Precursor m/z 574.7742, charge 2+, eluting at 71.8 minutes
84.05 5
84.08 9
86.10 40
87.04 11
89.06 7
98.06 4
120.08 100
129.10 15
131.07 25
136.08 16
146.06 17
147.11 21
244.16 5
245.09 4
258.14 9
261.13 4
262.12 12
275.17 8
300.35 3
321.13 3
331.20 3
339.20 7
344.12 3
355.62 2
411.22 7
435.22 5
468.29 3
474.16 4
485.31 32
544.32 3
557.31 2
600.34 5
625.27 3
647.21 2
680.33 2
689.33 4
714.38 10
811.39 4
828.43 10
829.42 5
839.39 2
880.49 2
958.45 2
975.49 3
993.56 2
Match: [+42.0106]-MFNNDPLQK (confident)
Formula: C50H77N13O16S
Calculated mass: 1147.5332 Da
Precursor error: +0.6 ppm
Cleavages seen: 7 of 8
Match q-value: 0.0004
Protein match: Serine hydroxymethyltransferase (SHMT, Q8I566)
Taxon: Plasmodium falciparum
Observed mass: 1147.534 Da
Order taken from the database: P6-L7
Fragment assignments: 84.05 (imm(Q-NH3)), 84.08 (imm(K-NH3)), 86.10 (imm(L/I)), 120.08 (imm(F)), 129.10 (y1-H2O), 146.06 (a1), 147.11 (y1), 258.14 (y2-NH3), 262.12 (int(FN)), 275.17 (y2), 321.13 (b2), 339.20 (int(PLQ)), 344.12 (int(NND)), 468.29 (y4-NH3), 485.31 (y4), 600.34 (y5), 647.21 (b5-NH3), 714.38 (y6), 811.39 (y7-NH3), 828.43 (y7), 975.49 (y8)

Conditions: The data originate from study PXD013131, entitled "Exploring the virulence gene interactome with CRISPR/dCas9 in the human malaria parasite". Sample species: Plasmodium falciparum 3D7. Sample conditions: strain: 3D7. enzyme=trypsin. These are HCD spectra acquired on Q Exactive HF-X.